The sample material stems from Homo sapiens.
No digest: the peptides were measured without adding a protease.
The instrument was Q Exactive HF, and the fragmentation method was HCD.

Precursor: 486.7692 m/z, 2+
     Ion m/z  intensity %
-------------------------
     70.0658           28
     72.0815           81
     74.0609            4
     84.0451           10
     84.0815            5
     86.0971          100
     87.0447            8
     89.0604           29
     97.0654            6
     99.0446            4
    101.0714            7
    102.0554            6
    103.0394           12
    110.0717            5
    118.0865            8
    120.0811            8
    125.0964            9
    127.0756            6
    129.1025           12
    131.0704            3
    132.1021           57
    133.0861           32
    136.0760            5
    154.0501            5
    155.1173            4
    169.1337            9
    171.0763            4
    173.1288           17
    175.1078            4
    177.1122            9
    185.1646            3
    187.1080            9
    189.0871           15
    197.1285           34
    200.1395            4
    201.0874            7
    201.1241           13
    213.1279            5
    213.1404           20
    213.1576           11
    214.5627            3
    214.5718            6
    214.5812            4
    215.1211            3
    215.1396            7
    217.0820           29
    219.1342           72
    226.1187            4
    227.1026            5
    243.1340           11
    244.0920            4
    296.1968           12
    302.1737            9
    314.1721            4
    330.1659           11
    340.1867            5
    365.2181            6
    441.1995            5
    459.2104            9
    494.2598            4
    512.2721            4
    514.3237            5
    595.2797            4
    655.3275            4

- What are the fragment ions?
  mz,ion
132.1021,y1
219.1342,y2
514.3237,y5
217.0820,b2
330.1659,b3
459.2104,b4
655.3275,b6
201.1241,y2-H2O
441.1995,b4-H2O
189.0871,a2
302.1737,a3
169.1337,internal PV-CO
187.1080,internal VS
197.1285,internal PV
215.1396,internal EL-CO
227.1026,internal EP
243.1340,internal EL
296.1968,internal PVV
340.1867,internal LEP
70.0658,imm(P)
72.0815,imm(V)
84.0451,imm(E-H2O)
86.0971,imm(L/I)
102.0554,imm(E)

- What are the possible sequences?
  SELEPVVSL
Confidence: firm, 99%
Alternative assignments: none

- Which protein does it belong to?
  Putative E3 ubiquitin-protein ligase UBR7 (UBR7, Q8N806), residues 12 to 20.

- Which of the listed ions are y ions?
  y1, y2 and y5.

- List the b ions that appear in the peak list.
  b2, b3, b4 and b6.